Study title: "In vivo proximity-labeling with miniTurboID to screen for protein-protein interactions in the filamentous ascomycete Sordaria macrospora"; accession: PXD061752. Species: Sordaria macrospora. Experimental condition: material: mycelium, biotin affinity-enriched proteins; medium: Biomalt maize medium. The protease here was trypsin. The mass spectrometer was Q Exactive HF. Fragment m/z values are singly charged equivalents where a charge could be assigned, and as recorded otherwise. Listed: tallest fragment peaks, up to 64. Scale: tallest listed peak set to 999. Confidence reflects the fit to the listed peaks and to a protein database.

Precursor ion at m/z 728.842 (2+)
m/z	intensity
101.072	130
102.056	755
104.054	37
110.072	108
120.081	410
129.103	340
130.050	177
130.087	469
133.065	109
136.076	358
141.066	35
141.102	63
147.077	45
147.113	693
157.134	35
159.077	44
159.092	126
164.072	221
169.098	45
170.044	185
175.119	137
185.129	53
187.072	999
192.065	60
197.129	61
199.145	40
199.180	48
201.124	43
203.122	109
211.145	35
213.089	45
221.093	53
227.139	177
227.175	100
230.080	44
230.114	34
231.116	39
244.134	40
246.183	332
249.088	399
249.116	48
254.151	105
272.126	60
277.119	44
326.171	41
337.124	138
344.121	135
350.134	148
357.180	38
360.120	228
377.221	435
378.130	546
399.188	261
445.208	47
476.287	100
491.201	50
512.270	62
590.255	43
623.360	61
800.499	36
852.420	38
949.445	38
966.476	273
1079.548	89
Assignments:
- 147.113: y1
- 246.183: y2
- 377.221: y3
- 476.287: y4
- 623.360: y5
- 852.420: y7
- 966.476: y8
- 1079.548: y9
- 192.065: b1
- 249.088: b2
- 378.130: b3
- 129.103: y1-H2O
- 130.087: y1-NH3
- 949.445: y8-NH3
- 360.120: b3-H2O
- 164.072: a1
- 221.093: a2
- 350.134: a3
- 159.077: internal GE-CO
- 187.072: internal GE
- 203.122: internal VM-CO
- 230.080: internal ND
- 231.116: internal VM
- 344.121: internal NND
- 357.180: internal EIN
- 102.056: imm(E)
- 104.054: imm(M)
- 120.081: imm(F)
- 136.076: imm(Y)
Peptide call: (+27.99)-YGEINNDFVMVK
Confidence: high
Molecular formula: C65H97N15O21S | Share of listed intensity explained: 73% | Backbone bonds with an ion: 10 of 11 | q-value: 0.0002 | Taxon: Sordaria macrospora | Precursor neutral mass: 1455.669 Da | Residues whose order the peaks leave open: N6-D7